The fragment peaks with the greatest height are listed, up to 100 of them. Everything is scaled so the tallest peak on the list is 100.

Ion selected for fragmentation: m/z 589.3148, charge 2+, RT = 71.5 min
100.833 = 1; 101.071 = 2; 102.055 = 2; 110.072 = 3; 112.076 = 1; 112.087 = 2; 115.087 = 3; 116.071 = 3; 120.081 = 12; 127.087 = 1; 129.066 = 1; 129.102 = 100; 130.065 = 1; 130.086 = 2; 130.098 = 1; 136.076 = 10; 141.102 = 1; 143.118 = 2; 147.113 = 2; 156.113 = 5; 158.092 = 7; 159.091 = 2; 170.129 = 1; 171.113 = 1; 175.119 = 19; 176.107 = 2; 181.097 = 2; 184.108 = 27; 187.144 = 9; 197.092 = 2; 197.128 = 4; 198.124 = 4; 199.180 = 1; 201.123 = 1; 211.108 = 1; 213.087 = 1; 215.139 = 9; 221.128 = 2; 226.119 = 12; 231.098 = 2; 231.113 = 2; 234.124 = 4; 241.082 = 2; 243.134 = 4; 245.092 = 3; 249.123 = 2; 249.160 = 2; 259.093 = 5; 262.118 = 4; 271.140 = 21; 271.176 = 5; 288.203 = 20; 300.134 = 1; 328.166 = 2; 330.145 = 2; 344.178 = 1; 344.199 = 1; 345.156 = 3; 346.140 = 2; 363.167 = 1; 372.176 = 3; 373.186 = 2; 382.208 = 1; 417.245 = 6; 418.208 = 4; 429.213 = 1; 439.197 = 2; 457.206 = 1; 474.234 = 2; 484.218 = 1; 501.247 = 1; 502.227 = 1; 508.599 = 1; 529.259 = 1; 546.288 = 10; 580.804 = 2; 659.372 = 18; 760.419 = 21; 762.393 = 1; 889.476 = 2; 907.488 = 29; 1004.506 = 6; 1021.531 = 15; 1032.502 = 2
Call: [+57.0215]-VNFTIEEIR - 85%
Mods: carbamidomethylation on the N-terminus | Formula: C52H84N14O17 | Theoretical neutral mass: 1176.6139 Da | Error: +1.0 ppm | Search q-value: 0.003 | Protein: BMA-EEF-2 (bma-eef-2, A0A0H5S693) | Residues whose order the peaks leave open: none
Peak annotations:
a1+	129.102
y7+	907.488
y6+	760.419
b2+	271.140
y2+	288.203
y1+	175.119
y5+	659.372
y8+	1021.531
imm(F)	120.081
y4+	546.288
internal TI	215.139
internal TI-CO	187.144
y1-NH3+	158.092
y8-NH3+	1004.506
y3+	417.245
y2-NH3+	271.176
internal EE	259.093
internal IE	243.134
b3+	418.208
internal TI-H2O	197.128
internal NF	262.118
internal NF-CO	234.124
internal NFT-H2O	345.156
internal IEE	372.176
imm(E)	102.055
internal FT	249.123
internal FT-CO	221.128
internal FT-H2O	231.113
internal EE-H2O	241.082
imm(R-NH3)	112.087
y7-H2O+	889.476
p-NH3++	580.804
internal EE-CO	231.098
b4-H2O+	501.247
b4-NH3+	502.227
y4-NH3+	529.259
internal NFT	363.167

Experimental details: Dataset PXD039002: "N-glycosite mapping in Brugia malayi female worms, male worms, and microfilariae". Material from Brugia malayi was analysed. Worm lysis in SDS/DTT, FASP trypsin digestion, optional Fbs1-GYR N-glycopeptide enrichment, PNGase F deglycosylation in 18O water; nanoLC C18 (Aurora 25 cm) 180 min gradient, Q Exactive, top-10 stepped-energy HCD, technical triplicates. Sample conditions: material: microfilariae; time: microfilariae; treatment: PNGase F deglycosylation in 18O water; extract: total tryptic peptides (no enrichment). The proteins underwent trypsin digestion. Run on Q Exactive, fragmented with HCD.